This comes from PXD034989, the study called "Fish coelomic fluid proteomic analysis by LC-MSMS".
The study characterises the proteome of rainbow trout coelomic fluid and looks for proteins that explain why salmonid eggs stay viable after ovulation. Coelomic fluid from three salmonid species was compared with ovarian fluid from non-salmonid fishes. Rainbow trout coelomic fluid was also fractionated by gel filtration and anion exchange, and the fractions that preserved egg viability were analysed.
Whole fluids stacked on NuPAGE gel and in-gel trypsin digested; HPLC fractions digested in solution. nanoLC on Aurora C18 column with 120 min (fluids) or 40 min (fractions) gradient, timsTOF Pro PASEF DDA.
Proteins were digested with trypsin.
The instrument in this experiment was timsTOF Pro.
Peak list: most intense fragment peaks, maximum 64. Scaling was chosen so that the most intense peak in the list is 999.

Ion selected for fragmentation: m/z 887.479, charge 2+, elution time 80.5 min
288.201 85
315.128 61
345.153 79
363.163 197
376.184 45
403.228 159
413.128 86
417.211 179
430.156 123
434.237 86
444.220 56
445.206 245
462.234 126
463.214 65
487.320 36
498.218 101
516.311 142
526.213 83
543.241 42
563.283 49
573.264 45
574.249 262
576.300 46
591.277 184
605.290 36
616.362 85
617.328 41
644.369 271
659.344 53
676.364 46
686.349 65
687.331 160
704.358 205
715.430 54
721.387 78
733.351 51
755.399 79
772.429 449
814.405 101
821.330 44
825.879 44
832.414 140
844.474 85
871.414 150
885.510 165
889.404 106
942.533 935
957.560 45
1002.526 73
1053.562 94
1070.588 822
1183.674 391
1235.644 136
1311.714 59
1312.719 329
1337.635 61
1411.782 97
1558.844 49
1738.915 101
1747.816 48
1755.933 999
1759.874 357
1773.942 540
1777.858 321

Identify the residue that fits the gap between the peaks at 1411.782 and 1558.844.
The gap amounts to 147.062; the matching residue is phenylalanine (F) at residue mass 147.068.

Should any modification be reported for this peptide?
No reportable modification.

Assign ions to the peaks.
288.201 is y2; 345.153 is b3-H2O; 363.163 is b3; 376.184 is int FVE; 403.228 is y3; 434.237 is a4; 444.220 is b4-H2O; 445.206 is b4-NH3; 462.234 is b4; 463.214 is int SFVE; 516.311 is y4; 563.283 is a5; 573.264 is b5-H2O; 574.249 is b5-NH3; 591.277 is b5; 644.369 is y5; 676.364 is a6; 686.349 is b6-H2O; 687.331 is b6-NH3; 704.358 is b6; 755.399 is y6-NH3; 772.429 is y6; 814.405 is b7-H2O; 832.414 is b7; 885.510 is y7; 942.533 is y8; 1002.526 is b9; 1053.562 is y9-NH3; 1070.588 is y9; 1183.674 is y10; 1312.719 is y11; 1411.782 is y12; 1558.844 is y13; 1773.942 is parent

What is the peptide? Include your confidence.
1. QSFVELQGLQQLDLR [0.99]

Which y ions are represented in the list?
y2, y3, y4, y5, y6, y7, y8, y9, y10, y11, y12 and y13.

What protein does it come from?
Insulin-like growth factor-binding protein complex acid labile subunit (igfals, A0A6P6NPM5, Carassius auratus), residues 439 to 453 (not unique: other genes encoding it, 7).

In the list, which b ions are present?
b3, b4, b5, b6, b7 and b9.

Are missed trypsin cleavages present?
Zero.